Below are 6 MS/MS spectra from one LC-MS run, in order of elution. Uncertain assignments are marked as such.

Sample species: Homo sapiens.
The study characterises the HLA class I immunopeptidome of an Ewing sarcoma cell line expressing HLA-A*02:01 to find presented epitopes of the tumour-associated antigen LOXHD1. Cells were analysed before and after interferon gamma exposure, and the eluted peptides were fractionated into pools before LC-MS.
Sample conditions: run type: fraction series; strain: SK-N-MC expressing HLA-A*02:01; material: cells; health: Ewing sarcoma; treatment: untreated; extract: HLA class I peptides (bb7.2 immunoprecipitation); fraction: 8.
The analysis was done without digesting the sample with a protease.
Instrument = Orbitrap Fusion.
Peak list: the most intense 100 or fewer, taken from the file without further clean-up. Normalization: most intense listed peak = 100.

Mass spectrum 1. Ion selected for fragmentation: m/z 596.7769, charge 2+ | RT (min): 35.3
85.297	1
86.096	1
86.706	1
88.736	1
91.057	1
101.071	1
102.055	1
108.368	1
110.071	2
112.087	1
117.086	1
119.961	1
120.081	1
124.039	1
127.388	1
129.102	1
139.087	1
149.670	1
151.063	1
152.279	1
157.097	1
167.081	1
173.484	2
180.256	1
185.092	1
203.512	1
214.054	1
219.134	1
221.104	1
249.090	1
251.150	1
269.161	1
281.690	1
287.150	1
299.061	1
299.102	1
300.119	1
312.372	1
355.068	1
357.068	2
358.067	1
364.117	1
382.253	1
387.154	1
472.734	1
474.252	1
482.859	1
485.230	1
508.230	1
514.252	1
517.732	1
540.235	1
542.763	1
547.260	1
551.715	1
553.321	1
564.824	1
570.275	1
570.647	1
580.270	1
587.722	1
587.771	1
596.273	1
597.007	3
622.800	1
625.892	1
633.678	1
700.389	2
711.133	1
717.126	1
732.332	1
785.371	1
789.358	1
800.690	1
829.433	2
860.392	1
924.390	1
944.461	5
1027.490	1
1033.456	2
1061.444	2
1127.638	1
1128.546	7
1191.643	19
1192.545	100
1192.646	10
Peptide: TM[Oxidation]DEFRQHL
Chance of being right: 0.90
Alternative assignments: -
Elemental formula: C50H77N15O17S
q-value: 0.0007
Peaks accounted for: 269.161 y2 +HL, 553.321 y4 +RQ, 700.389 y5 +F, 829.433 y6 +E, 944.461 y7 +D, 472.734 y7 2+, 249.090 b2 +TM[Oxidation], 364.117 b3 +D, 924.390 b7, 1061.444 b8 +H, 251.150 y2-H2O, 1027.490 y8-CH4SO, 185.092 b2-CH4SO, 300.119 b3-CH4SO, 732.332 b6-CH4SO, 860.392 b7-CH4SO, 1033.456 a8, 587.771 parent-H2O 2+, 1192.545 parent, 86.096 immonium L/I, 101.071 immonium Q, 102.055 immonium E, 110.071 immonium H, 112.087 immonium R-NH3, 120.081 immonium F

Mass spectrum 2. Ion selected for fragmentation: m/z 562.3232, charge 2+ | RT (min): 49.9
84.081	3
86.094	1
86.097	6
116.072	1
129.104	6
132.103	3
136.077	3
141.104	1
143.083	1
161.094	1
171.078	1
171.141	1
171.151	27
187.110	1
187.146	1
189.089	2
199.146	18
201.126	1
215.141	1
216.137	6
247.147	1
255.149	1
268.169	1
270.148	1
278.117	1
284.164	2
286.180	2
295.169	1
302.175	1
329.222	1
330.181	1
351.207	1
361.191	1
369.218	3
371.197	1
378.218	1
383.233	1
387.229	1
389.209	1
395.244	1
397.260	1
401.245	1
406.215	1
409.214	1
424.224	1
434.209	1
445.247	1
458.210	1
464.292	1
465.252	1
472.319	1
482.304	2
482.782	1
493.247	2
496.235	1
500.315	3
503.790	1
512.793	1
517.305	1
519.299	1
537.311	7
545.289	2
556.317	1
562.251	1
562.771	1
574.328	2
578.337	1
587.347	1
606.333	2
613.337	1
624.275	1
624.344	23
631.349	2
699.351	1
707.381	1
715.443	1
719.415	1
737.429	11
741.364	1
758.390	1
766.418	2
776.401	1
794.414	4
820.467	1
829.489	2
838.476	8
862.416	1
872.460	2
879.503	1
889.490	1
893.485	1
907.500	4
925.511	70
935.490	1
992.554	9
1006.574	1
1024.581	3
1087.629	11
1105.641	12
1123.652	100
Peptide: VVSTISKGGYL
Chance of being right: 0.99
Alternative assignments: -
Elemental formula: C51H86N12O16
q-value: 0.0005
Peaks accounted for: 132.103 y1 +L, 295.169 y2 +Y, 409.214 y4 +GG, 537.311 y5 +K, 624.344 y6 +S, 737.429 y7 +I, 369.218 y7 2+, 838.476 y8 +T, 925.511 y9 +S, 1024.581 y10 +V, 512.793 y10 2+, 199.146 b2 +VV, 286.180 b3 +S, 387.229 b4 +T, 500.315 b5 +I, 587.347 b6 +S, 715.443 b7 +K, 829.489 b9 +GG, 992.554 b10 +Y, 606.333 y6-H2O, 719.415 y7-H2O, 820.467 y8-H2O, 907.500 y9-H2O, 1006.574 y10-H2O, 503.790 y10-H2O 2+, 268.169 b3-H2O, 482.304 b5-H2O, 171.151 a2, 472.319 a5, 1123.652 parent, 161.094 internal ST-CO, 171.078 internal ST-H2O, 187.110 internal VS, 187.146 internal TI-CO, 189.089 internal ST, 201.126 internal IS, 215.141 internal TI, 216.137 internal SK, 278.117 internal GGY, 284.164 internal STI-H2O, 302.175 internal STI, 329.222 internal ISK, 330.181 internal SKGG, 389.209 internal STIS, 401.245 internal VSTI, 406.215 internal KGGY, 84.081 immonium K-NH3, 86.097 immonium L/I, 136.077 immonium Y

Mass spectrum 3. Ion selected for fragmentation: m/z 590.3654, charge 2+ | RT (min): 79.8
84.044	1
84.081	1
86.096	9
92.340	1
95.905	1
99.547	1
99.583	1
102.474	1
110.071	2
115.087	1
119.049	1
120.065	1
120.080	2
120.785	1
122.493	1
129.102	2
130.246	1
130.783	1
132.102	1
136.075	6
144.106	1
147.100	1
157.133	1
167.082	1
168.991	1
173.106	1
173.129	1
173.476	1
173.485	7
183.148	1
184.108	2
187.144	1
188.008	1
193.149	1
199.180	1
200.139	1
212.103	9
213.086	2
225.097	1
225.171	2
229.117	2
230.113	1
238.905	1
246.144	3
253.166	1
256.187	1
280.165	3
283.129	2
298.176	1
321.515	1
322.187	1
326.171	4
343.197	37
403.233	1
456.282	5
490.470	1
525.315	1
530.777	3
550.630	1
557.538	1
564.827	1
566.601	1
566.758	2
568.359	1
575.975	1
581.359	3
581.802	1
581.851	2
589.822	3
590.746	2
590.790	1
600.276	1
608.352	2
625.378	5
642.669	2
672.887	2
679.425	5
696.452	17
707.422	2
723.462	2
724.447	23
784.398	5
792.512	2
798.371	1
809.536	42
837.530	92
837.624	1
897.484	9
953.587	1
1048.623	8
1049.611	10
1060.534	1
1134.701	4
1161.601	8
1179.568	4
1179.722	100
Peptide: QTIKRPLPNL
Chance of being right: 0.35
Alternative assignments: -
Peaks accounted for: 132.102 y1 +L, 246.144 y2 +N, 456.282 y4 +LP, 230.113 b2 +QT, 343.197 b3 +I, 724.447 b6 +KRP, 837.530 b7 +L, 1048.623 b9 +PN, 229.117 y2-NH3, 212.103 b2-H2O, 213.086 b2-NH3, 326.171 b3-NH3, 707.422 b6-NH3, 696.452 a6, 809.536 a7, 581.359 parent-H2O 2+, 581.851 parent-NH3 2+, 1179.722 parent, 84.044 immonium Q-NH3, 84.081 immonium K-NH3, 86.096 immonium L/I

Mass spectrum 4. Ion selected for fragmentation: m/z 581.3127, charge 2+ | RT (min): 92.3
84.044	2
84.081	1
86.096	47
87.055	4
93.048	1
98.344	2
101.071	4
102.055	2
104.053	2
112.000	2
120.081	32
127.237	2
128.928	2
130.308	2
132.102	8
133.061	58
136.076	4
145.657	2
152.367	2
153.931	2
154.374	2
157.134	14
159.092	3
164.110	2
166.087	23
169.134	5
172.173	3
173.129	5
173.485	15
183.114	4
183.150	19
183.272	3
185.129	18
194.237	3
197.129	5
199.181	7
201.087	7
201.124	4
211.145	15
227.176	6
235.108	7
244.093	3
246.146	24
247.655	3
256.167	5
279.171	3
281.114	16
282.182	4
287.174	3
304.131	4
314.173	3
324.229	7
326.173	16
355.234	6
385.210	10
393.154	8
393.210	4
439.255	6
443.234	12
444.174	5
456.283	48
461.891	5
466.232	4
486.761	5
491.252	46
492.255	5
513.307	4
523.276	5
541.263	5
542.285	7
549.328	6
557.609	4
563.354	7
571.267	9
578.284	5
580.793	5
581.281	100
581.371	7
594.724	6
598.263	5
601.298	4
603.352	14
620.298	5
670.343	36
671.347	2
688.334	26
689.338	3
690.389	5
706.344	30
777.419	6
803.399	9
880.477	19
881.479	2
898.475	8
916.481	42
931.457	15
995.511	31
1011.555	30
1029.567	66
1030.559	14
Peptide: ALAESSFPLLN
Chance of being right: 0.99
Alternative assignments: -
Elemental formula: C53H84N12O17
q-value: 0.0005
Peaks accounted for: 133.061 y1 +N, 246.146 y2 +L, 456.283 y4 +PL, 603.352 y5 +F, 690.389 y6 +S, 777.419 y7 +S, 185.129 b2 +AL, 256.167 b3 +A, 385.210 b4 +E, 706.344 b7 +SSF, 803.399 b8 +P, 916.481 b9 +L, 1029.567 b10 +L, 439.255 y4-NH3, 541.263 b6-H2O, 688.334 b7-H2O, 898.475 b9-H2O, 1011.555 b10-H2O, 157.134 a2, 183.150 internal PL-CO, 199.181 internal LL-CO, 201.087 internal AE, 211.145 internal PL, 227.176 internal LL, 235.108 internal SF, 314.173 internal LAE, 324.229 internal PLL, 84.044 immonium E-H2O, 86.096 immonium L/I, 87.055 immonium N, 102.055 immonium E, 120.081 immonium F, 689.338 b7-H2O M+1

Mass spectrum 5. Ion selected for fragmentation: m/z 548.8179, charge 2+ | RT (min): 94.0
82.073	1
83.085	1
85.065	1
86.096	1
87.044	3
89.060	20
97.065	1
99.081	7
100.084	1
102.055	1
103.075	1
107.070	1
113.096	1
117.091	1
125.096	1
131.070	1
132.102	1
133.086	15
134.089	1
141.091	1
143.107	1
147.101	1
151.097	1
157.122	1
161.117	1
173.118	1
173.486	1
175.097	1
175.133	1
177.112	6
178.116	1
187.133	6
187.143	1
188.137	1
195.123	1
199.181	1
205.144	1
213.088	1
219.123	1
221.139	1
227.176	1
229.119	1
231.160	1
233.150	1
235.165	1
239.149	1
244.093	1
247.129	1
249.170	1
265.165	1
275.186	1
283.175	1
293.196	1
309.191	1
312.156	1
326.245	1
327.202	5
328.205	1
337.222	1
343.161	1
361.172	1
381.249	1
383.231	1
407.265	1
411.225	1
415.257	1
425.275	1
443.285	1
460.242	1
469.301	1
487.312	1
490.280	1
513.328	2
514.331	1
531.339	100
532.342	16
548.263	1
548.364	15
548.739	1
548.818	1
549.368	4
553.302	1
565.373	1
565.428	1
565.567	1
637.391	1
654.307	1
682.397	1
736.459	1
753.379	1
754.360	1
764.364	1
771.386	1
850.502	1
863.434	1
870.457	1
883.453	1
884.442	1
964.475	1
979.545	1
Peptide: LLVPDVVNEV
Chance of being right: 0.60
Alternative assignments: -
Peaks accounted for: 247.129 y2 +EV, 361.172 y3 +N, 460.242 y4 +V, 771.386 y7 +PDV, 870.457 y8 +V, 227.176 b2 +LL, 326.245 b3 +V, 637.391 b6 +PDV, 736.459 b7 +V, 850.502 b8 +N, 979.545 b9 +E, 229.119 y2-H2O, 343.161 y3-H2O, 753.379 y7-H2O, 754.360 y7-NH3, 199.181 a2, 548.818 parent 2+, 86.096 immonium L/I, 102.055 immonium E

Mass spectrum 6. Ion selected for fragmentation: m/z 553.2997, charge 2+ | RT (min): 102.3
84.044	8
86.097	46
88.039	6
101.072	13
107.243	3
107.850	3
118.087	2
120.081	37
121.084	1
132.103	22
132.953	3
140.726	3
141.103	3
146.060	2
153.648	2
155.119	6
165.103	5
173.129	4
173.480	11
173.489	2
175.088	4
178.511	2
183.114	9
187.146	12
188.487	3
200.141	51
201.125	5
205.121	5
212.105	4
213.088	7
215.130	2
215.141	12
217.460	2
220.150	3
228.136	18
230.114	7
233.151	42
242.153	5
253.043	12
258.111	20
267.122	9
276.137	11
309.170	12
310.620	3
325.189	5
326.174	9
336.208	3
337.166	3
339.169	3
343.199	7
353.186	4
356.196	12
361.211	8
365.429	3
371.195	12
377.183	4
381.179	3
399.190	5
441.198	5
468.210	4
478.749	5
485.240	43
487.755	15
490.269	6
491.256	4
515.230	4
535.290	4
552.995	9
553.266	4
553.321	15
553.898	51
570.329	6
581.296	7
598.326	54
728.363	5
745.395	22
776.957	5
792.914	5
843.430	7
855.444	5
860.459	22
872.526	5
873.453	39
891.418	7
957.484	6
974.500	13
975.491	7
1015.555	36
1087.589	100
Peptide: NIQEIFQTL
Chance of being right: 0.99
Alternative assignments: -
Elemental formula: C50H80N12O16
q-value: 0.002
Peaks accounted for: 132.103 y1 +L, 233.151 y2 +T, 361.211 y3 +Q, 228.136 b2 +NI, 356.196 b3 +Q, 485.240 b4 +E, 598.326 b5 +I, 745.395 b6 +F, 873.453 b7 +Q, 974.500 b8 +T, 215.141 y2-H2O, 343.199 y3-H2O, 490.269 y4-H2O, 491.256 y4-NH3, 860.459 y7-H2O, 339.169 b3-NH3, 468.210 b4-NH3, 581.296 b5-NH3, 728.363 b6-NH3, 855.444 b7-H2O, 957.484 b8-NH3, 200.141 a2, 570.329 a5, 212.105 internal QT-H2O, 230.114 internal QT, 242.153 internal IQ, 258.111 internal QE, 276.137 internal FQ, 353.186 internal IQE-H2O, 371.195 internal IQE, 377.183 internal FQT, 84.044 immonium E-H2O, 86.097 immonium L/I, 101.072 immonium Q, 120.081 immonium F, 121.084 immonium F M+1